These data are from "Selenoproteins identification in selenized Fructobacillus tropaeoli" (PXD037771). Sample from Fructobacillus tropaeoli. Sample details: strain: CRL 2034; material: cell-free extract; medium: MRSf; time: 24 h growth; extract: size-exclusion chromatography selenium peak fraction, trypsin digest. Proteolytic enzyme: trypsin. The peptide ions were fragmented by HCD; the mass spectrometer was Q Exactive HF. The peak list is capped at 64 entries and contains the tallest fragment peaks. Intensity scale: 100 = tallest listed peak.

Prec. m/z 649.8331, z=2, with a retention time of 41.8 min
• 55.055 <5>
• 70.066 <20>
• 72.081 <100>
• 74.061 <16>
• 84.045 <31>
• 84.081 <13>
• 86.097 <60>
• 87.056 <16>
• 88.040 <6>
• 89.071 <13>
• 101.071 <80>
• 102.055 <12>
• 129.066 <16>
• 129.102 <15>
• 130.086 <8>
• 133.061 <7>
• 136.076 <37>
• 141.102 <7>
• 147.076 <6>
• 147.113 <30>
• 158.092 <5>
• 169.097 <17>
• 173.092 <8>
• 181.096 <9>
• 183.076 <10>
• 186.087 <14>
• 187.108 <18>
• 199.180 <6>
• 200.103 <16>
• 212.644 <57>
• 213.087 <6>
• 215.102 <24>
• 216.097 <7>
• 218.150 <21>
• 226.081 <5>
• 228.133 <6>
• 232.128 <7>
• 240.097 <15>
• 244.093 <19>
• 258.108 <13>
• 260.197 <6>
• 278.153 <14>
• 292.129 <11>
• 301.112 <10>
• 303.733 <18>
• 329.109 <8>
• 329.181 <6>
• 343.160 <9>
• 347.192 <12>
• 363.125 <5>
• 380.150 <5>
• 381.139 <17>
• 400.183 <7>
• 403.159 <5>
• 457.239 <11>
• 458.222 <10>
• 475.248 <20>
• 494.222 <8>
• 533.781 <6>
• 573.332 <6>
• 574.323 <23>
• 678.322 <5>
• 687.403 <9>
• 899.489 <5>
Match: VDQGPDLVQEAK 99%
Mods: none
Formula: C55H91N15O21
Theoretical neutral mass: 1297.6514 Da
Explained intensity: 55%
Backbone bonds with an ion: 9 of 11
Stretches of unproven order: V1-D2, P5-D6
Explained peaks:
y1	147.11
y2	218.15
y3	347.19
y4	475.25
y5	574.32
y6	687.40
y8	899.49
b2	215.10
b3	343.16
b4	400.18
y1-H2O	129.10
y1-NH3	130.09
y3-H2O	329.18
y4-H2O	457.24
y4-NH3	458.22
y10-H2O++	533.78
a2	187.11
int(DQG)	301.11
immonium P	70.07
immonium V	72.08
immonium E-H2O	84.05
immonium K-NH3	84.08
immonium L/I	86.10
immonium D	88.04
immonium Q	101.07
immonium E	102.06